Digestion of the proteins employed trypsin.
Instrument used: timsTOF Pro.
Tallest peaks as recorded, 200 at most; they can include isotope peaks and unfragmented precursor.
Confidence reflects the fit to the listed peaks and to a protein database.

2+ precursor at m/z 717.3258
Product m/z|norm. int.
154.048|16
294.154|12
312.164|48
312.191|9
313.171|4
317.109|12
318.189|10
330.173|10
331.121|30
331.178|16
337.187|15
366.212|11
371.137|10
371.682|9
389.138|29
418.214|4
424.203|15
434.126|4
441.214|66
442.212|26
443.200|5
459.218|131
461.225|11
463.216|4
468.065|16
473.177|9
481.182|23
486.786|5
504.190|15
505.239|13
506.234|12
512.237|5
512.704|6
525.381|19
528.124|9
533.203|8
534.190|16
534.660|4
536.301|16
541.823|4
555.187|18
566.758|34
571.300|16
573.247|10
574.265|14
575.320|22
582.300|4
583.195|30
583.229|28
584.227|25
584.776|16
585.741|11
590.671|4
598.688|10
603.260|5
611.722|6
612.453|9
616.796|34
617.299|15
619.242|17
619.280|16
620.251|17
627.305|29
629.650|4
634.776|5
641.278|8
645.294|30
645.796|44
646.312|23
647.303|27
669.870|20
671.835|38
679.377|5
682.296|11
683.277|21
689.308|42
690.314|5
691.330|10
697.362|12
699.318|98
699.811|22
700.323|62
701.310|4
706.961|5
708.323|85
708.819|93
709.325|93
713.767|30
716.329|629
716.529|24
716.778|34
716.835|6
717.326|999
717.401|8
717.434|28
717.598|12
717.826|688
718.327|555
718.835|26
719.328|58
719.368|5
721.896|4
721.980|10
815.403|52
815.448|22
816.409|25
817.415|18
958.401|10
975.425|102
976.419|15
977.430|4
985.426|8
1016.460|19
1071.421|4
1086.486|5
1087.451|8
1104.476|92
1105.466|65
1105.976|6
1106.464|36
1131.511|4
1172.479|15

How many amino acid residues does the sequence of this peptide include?
A total of 13 residues.

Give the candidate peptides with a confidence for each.
GSGKEC[Carbamidomethyl]VPNSNER (98%)

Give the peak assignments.
* 312.164 = b4-H2O
* 313.171 = b4-H2O isotope
* 330.173 = b4
* 441.214 = b5-H2O
* 459.218 = b5
* 505.239 = y4
* 616.796 = y10++
* 617.299 = y10++ isotope
* 619.242 = b6
* 619.280 = y5
* 645.294 = y11++
* 645.796 = y11++ isotope
* 699.318 = y6-NH3
* 700.323 = y6-NH3 isotope
* 708.323 = precursor-H2O++
* 708.819 = precursor-NH3++
* 709.325 = precursor-NH3++ isotope
* 717.326 = precursor++
* 815.403 = y7
* 816.409 = y7 isotope
* 817.415 = y7 2nd isotope
* 958.401 = y8-NH3
* 975.425 = y8
* 1016.460 = b10
* 1087.451 = y9-NH3
* 1104.476 = y9

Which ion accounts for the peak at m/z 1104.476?
The ion observed at m/z 1104.476 is y9. It represents the last 9 residues (ECVPNSNER), charge 1+.

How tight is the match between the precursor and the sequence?
Computed m/z 717.3255, giving +0.4 ppm error.

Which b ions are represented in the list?
b4, b5, b6 and b10.